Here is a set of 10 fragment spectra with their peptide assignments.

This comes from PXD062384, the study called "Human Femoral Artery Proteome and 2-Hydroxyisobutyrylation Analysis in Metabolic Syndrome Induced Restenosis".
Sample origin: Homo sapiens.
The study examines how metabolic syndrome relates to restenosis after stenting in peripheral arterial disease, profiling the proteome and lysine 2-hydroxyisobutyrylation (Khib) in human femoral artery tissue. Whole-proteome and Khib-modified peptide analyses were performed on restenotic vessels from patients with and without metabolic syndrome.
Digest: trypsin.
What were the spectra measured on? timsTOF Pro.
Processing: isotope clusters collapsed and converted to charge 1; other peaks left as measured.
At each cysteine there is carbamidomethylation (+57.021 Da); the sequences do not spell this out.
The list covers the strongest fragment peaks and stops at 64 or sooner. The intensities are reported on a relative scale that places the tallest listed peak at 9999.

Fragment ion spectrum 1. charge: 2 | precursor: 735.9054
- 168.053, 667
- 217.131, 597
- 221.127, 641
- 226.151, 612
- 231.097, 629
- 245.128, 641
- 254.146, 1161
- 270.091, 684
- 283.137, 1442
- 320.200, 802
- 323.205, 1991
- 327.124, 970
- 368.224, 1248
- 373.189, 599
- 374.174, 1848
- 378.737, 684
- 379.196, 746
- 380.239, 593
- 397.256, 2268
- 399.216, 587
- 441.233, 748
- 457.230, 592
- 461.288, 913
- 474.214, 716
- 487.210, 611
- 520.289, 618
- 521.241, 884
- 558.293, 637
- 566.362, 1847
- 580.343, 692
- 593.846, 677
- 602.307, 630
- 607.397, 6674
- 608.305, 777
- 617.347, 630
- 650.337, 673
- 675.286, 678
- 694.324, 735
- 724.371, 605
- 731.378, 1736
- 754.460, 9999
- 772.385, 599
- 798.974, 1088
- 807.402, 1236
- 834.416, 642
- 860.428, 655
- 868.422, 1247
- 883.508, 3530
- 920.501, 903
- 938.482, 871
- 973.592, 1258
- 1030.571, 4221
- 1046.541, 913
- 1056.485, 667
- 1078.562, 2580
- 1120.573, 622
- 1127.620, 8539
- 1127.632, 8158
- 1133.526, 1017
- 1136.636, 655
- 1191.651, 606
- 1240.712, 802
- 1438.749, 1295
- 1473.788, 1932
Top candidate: TEIPFEFPLHLK, probability 99%
Modifications: none
Formula: C72H107N15O18
Matched intensity: 43%
Bond coverage: 7 of 11
Measured neutral mass: 1469.796 Da
Assignments: b2 = 231.10; y3 = 397.26; b4 = 441.23; internal-PLHL = 461.29; internal-PFEF = 521.24; y5 = 607.40; internal-PFEFPL = 731.38; y6 = 754.46; y7 = 883.51; y8 = 1030.57; y9 = 1127.62; y10 = 1240.71

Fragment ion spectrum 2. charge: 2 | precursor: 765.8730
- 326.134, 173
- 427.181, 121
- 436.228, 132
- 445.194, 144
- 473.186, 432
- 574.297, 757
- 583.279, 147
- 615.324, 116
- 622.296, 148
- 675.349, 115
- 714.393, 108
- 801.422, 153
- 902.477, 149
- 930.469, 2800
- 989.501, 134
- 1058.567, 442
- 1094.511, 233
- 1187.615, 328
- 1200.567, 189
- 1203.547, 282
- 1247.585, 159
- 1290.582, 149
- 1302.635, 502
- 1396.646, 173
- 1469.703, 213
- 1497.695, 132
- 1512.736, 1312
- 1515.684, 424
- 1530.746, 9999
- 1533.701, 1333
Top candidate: EVDEKPASTPWGSK, probability 90%
Modifications: none
Formula: C67H103N17O24
Matched intensity: 74%
Bond coverage: 6 of 13
Measured neutral mass: 1529.731 Da
Assignments: b3-H2O = 326.13; a4 = 445.19; b4 = 473.19; y5 = 574.30; b5-H2O = 583.28; y6 = 675.35; y9 = 930.47; y10 = 1058.57; y11 = 1187.62; y12 = 1302.64; p = 1530.75

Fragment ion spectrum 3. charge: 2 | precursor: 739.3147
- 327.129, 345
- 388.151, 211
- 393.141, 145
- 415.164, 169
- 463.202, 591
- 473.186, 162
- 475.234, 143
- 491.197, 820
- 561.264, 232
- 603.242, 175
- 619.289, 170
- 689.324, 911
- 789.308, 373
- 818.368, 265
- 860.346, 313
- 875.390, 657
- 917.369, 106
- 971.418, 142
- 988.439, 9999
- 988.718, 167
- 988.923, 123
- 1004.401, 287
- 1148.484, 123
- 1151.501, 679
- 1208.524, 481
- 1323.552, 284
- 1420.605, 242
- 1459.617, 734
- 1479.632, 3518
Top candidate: MEDRAGEQEQER, probability 90%
Modifications: none
Formula: C56H92N20O25S
Matched intensity: 9%
Bond coverage: 4 of 11
Measured neutral mass: 1476.615 Da
Assignments: y4 = 561.26; y5 = 689.32; y6 = 818.37; y7 = 875.39

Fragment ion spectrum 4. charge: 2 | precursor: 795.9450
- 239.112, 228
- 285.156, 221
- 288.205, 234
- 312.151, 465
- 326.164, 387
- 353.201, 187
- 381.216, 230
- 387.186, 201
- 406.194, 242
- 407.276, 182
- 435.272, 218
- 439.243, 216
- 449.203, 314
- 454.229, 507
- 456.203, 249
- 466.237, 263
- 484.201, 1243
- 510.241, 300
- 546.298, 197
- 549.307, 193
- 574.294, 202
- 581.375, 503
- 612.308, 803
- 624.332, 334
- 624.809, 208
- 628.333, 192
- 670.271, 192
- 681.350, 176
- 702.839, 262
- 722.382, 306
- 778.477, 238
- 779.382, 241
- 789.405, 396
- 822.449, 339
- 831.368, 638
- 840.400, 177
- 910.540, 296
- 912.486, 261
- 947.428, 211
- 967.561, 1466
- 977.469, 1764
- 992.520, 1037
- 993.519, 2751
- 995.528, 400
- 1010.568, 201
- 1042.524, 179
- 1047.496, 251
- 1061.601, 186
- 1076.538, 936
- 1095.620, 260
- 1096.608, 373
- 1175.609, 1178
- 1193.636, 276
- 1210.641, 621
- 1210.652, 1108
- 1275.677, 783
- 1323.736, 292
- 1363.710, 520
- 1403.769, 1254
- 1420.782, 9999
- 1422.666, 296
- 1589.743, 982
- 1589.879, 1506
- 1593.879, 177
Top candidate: GIPLDQGSELHVVVK, probability 99%
Modifications: none
Formula: C71H119N19O22
Matched intensity: 43%
Bond coverage: 8 of 14
Measured neutral mass: 1589.875 Da
Assignments: internal-GSEL = 387.19; internal-HVVV = 435.27; internal-PLDQ = 454.23; b11^2 = 574.29; y5 = 581.38; b6 = 624.33; b7 = 681.35; y8 = 910.54; y9 = 967.56; b10-H2O = 992.52; y10 = 1095.62; y11-NH3 = 1193.64; y11 = 1210.64; y12 = 1323.74; y13-NH3 = 1403.77; y13 = 1420.78

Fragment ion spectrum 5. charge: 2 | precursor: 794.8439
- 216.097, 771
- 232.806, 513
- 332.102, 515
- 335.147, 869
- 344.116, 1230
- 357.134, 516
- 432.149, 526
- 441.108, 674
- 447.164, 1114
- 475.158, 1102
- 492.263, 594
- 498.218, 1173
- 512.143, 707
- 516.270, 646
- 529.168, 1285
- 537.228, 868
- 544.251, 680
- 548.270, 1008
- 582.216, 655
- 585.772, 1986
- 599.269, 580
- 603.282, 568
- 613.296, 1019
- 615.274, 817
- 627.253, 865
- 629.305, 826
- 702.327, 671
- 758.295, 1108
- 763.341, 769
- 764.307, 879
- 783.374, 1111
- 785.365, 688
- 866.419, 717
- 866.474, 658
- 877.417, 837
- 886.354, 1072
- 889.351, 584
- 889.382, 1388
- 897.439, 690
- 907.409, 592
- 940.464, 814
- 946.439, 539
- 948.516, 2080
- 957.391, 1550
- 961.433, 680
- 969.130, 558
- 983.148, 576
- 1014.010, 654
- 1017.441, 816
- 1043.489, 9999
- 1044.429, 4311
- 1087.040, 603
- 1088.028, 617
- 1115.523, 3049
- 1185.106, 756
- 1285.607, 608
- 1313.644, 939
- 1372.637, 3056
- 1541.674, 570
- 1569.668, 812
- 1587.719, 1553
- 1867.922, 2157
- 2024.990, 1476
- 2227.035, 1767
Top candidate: DNNMAPYYEALCK, probability 90%
Modifications: only the fixed ones
Formula: C68H101N17O23S2
Matched intensity: 23%
Bond coverage: 5 of 12
Measured neutral mass: 1587.673 Da
Assignments: b3 = 344.12; a4 = 447.16; b4 = 475.16; b5-NH3 = 529.17; y5-NH3 = 603.28; y6 = 783.37; y7 = 946.44; y8 = 1043.49
Likely interfering peptide: LESDVSAQMEYCR [z=2] - y4 = 627.25; b7 = 702.33; y5 = 758.30; y6 = 886.35; y7 = 957.39; b9 = 961.43; y8 = 1044.43

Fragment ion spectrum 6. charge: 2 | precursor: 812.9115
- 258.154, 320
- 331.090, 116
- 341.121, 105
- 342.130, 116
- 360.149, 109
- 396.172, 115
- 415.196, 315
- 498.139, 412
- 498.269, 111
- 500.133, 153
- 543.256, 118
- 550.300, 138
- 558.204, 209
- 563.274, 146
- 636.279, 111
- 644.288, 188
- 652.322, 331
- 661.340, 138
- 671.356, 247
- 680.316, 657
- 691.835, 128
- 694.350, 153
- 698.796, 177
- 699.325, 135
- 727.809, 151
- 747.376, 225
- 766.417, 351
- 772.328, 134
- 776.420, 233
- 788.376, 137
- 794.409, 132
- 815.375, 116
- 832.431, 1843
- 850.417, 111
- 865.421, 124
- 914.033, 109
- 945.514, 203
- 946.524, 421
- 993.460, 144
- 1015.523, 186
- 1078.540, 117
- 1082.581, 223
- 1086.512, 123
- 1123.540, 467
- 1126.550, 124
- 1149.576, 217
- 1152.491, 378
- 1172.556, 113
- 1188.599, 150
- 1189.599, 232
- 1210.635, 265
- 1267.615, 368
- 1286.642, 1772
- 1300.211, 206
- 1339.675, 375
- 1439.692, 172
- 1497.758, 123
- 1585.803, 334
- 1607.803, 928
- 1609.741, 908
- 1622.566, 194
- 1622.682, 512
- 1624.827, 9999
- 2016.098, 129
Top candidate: WVEQHLGPQFVER, probability 99%
Modifications: none
Formula: C75H109N21O20
Matched intensity: 53%
Bond coverage: 8 of 12
Measured neutral mass: 1623.808 Da
Assignments: b3 = 415.20; b4 = 543.26; y4 = 550.30; a5 = 652.32; b11^2 = 661.34; b5 = 680.32; y7 = 832.43; b7 = 850.42; y8 = 945.51; y9 = 1082.58; y10 = 1210.64; y11 = 1339.68; p = 1624.83

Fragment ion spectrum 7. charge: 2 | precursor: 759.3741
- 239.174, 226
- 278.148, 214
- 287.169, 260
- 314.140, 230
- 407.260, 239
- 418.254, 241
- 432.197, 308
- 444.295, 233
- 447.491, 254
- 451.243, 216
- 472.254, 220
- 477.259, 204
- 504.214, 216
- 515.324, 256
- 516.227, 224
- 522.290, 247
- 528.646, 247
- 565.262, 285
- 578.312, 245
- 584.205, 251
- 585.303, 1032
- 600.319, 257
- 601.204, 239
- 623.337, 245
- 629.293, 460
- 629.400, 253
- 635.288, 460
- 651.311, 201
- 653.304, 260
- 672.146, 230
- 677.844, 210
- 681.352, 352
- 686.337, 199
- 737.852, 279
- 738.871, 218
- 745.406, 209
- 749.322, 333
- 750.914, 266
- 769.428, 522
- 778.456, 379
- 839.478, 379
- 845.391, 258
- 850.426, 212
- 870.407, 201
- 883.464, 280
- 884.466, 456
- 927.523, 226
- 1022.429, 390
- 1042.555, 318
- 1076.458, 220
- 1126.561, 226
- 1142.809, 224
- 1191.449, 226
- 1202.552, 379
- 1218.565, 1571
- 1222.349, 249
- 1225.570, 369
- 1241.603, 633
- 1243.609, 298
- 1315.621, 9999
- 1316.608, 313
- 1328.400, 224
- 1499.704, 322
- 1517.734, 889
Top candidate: YLDGWNAIFSFGK, probability 90%
Modifications: none
Formula: C74H100N16O19
Matched intensity: 16%
Bond coverage: 6 of 12
Measured neutral mass: 1516.734 Da
Assignments: y5 = 585.30; b5 = 635.29; y12^2 = 677.84; y6-NH3 = 681.35; b6 = 749.32; y7 = 769.43; y8 = 883.46; y10 = 1126.56; y11 = 1241.60; p = 1517.73

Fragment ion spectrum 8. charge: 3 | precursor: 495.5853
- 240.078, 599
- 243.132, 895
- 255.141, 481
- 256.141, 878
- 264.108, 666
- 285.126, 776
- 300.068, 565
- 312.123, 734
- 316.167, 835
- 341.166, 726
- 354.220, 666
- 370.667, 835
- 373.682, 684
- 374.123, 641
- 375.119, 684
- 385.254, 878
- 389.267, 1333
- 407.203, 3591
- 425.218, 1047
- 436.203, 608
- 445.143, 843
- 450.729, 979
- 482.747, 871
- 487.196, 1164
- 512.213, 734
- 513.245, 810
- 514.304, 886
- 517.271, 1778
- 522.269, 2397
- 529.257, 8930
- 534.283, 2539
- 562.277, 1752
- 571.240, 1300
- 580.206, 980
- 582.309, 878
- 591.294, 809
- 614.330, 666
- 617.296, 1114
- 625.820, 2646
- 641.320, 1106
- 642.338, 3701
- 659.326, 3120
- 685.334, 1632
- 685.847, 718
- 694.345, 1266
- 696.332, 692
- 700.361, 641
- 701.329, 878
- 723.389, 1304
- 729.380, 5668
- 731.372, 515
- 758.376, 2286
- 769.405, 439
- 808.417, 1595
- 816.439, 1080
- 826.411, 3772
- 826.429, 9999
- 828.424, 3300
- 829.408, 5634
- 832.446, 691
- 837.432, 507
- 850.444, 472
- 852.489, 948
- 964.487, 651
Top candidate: PHSSLHPSIPCPR, probability 99%
Modifications: only the fixed ones
Formula: C64H101N21O18S
Matched intensity: 45%
Bond coverage: 8 of 12
Measured neutral mass: 1483.734 Da
Assignments: y2-NH3 = 255.14; internal-HSSL = 425.22; b5 = 522.27; y4 = 529.26; y10^2 = 582.31; y11-NH3^2 = 617.30; y11^2 = 625.82; b6-H2O = 641.32; y5 = 642.34; b6 = 659.33; y12-H2O^2 = 685.33; y12-NH3^2 = 685.85; y12^2 = 694.35; y6 = 729.38; y7-H2O = 808.42; y7 = 826.43

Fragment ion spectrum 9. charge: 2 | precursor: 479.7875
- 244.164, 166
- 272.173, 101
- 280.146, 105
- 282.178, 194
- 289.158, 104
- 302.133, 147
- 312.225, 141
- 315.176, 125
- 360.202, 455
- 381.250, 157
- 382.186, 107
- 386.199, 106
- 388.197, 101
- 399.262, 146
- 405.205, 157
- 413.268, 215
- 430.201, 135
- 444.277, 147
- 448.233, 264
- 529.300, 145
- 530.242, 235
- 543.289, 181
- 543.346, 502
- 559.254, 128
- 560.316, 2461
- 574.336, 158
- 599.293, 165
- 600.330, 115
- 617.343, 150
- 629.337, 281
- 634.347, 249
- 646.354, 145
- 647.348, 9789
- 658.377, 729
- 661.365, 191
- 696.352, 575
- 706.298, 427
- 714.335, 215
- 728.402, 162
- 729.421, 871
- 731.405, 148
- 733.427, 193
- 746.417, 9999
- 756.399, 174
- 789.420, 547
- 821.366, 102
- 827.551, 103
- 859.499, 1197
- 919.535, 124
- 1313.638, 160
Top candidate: VLVSLSAGGR, probability 99%
Modifications: none
Formula: C41H75N13O13
Matched intensity: 75%
Bond coverage: 6 of 9
Measured neutral mass: 957.560 Da
Assignments: y3 = 289.16; b3 = 312.23; y7-H2O^2 = 315.18; y4 = 360.20; b4-H2O = 381.25; b4 = 399.26; y5-NH3 = 430.20; y6-NH3 = 543.29; y6 = 560.32; y7-H2O = 629.34; y7 = 647.35; y8-H2O = 728.40; y8 = 746.42; y9 = 859.50

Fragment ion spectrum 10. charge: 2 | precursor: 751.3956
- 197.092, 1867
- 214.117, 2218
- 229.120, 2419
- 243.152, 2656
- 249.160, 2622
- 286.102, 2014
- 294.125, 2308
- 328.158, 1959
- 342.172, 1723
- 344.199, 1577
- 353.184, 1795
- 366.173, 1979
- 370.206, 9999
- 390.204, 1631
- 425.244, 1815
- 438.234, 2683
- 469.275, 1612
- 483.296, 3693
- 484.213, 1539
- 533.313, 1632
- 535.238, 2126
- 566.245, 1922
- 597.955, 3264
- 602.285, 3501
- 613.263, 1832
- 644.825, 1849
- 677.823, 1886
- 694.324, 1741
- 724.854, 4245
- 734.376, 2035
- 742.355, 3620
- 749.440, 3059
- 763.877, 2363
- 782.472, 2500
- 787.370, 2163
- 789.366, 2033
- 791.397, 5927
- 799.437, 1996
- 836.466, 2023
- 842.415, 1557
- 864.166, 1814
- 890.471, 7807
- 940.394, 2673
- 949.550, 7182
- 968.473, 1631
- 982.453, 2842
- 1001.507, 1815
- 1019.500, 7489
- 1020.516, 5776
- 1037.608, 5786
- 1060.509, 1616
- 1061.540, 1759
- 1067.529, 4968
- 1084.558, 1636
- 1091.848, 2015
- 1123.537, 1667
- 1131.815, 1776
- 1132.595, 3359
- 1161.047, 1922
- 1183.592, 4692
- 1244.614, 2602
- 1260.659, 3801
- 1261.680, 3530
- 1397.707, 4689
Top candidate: LQQLEVVEGDLMK, probability 90%
Modifications: none
Formula: C65H112N16O22S
Matched intensity: 25%
Bond coverage: 5 of 12
Measured neutral mass: 1500.777 Da
Assignments: b3-NH3 = 353.18; b3 = 370.21; b4 = 483.30; y7 = 791.40; y8 = 890.47; y9-H2O = 1001.51; y9 = 1019.50; y10 = 1132.60; y11 = 1260.66